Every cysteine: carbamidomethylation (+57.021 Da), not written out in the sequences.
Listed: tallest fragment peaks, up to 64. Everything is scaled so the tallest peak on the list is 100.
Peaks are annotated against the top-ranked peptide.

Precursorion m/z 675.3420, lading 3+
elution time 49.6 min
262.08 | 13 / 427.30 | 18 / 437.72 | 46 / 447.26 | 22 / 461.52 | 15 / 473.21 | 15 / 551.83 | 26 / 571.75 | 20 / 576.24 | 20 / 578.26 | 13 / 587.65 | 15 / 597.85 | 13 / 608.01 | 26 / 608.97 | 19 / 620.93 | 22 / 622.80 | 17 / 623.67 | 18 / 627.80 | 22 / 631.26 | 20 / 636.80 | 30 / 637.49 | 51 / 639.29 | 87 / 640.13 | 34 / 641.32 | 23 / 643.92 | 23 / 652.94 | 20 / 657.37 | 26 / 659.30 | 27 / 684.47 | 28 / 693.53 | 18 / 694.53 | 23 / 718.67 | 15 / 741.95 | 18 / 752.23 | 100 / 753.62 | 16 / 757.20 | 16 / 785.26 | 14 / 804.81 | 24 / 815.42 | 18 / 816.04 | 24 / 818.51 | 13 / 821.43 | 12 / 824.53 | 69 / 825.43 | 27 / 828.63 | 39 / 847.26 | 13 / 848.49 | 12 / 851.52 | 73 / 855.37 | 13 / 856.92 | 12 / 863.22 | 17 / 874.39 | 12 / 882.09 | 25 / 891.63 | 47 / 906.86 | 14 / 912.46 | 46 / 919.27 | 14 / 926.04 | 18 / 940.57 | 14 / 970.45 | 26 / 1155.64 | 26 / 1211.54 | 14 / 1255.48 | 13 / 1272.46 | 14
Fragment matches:
- 262.08: y2
- 437.72: y11^3+
- 473.21: b4
- 551.83: b9^2+
- 578.26: b10-18^2+
- 587.65: b10^2+
- 627.80: b11-18^2+
- 636.80: b11^2+
- 639.29: y5
- 640.13: y5 isotope
- 684.47: b12-18^2+
- 693.53: b12^2+
- 752.23: y6
- 815.42: b14-18^2+
- 824.53: b14^2+
- 851.52: y7
- 882.09: b15^2+
- 891.63: y15^2+
- 1272.46: b11
Shortlist:
1. ELDDELMKQAVLYVDSR, 99%
Formula: C87H142N22O31S; Mass error: +5.4 ppm; Protein's organism: Rattus norvegicus; Residues the ladder does not order: E1-L2, E5-L6, M7-Q9, Y13-V14, S16-R17

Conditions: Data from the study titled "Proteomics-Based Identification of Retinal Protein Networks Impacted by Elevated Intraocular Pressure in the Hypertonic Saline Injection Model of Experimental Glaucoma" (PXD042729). Biological source: Rattus norvegicus. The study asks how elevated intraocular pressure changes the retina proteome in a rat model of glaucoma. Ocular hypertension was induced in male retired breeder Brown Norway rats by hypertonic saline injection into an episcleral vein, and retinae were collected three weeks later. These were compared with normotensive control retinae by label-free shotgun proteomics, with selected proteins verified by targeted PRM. Proteolysis: trypsin. Instrument used: LTQ Orbitrap Velos. Fragment m/z values are accurate only to about 0.5.